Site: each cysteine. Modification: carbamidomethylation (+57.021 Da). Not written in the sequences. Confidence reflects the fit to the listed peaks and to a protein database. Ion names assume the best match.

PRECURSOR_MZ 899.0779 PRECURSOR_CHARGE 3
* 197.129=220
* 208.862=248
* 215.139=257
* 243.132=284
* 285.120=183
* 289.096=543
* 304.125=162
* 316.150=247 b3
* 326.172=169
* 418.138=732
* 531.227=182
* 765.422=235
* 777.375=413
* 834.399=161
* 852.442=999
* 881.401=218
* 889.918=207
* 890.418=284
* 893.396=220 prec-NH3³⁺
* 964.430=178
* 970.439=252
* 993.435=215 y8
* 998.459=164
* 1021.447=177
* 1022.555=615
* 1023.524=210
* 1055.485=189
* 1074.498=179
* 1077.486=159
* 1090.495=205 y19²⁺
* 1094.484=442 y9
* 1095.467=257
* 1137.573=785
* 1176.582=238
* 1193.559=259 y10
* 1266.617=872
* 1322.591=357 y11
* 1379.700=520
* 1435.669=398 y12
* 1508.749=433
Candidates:
1) SDLEAANNQM[+15.9949]AVLEVTCDNEAKEK | 90%
PTMs: oxidation on M10 | Mass error: +0.2 ppm | Intensity explained: 18% | Bonds covered: 7 of 23 | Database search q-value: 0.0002 | From protein: Uncharacterized protein (pdam_00001018, A0A3M6T619) | Residues: 1291-1314 | Observed mass: 2694.212 Da
Probable second peptide in the scan: CQELEDGISSTSTTLR, charge 2, m/z 898.92; its peaks: b2 289.096, b3 418.138, b4 531.227, y8 852.442, y10 1022.555, y11 1137.573, y12 1266.617, y13 1379.700, y14 1508.749

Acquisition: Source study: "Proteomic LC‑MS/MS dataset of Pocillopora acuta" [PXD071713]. The sample was prepared from Pocillopora acuta. Experimental condition: material: whole larvae (pool of 10); time: stage 4 settler. The digestion used trypsin. The instrument in this experiment was Q Exactive HF; ions were fragmented by HCD.